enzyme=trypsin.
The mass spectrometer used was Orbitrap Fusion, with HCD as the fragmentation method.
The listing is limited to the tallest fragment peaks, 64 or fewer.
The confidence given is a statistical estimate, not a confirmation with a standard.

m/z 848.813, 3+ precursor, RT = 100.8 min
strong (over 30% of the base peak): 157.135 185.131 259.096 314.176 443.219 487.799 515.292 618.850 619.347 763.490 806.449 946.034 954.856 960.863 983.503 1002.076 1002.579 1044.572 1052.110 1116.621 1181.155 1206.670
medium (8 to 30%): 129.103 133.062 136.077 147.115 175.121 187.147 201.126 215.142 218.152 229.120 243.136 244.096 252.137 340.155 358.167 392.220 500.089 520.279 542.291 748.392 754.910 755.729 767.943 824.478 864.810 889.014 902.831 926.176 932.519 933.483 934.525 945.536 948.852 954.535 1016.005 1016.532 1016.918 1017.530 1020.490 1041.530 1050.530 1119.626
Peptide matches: {"AIEEVINELTLISGQKPYQTVAK": "99%"}
Mods: none; Elemental formula: C114H190N28O37; Bonds covered: 10 of 22; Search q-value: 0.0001; Observed mass: 2543.417 Da; Order taken from the database: A1-I2, N7-I12, G14-K16, P17-V21
Identified fragments:
mz,ion
147.12,y1
218.15,y2
806.45,y7
1119.63,y10
1206.67,y11
945.54,y17(2+)
1002.08,y18(2+)
185.13,b2
314.18,b3
443.22,b4
542.29,b5
129.10,y1-H2O
201.13,y2-NH3
157.14,a2
340.16,int. EEV-H2O
358.17,int. EEV
136.08,immonium Y
Probable co-eluting peptide: KDIENQYETQITQIEHEVSSSGQEVQSSAK, charge 4, m/z 848.92; its peaks: y4 392.22, y5 520.28, y6 619.35, y7 748.39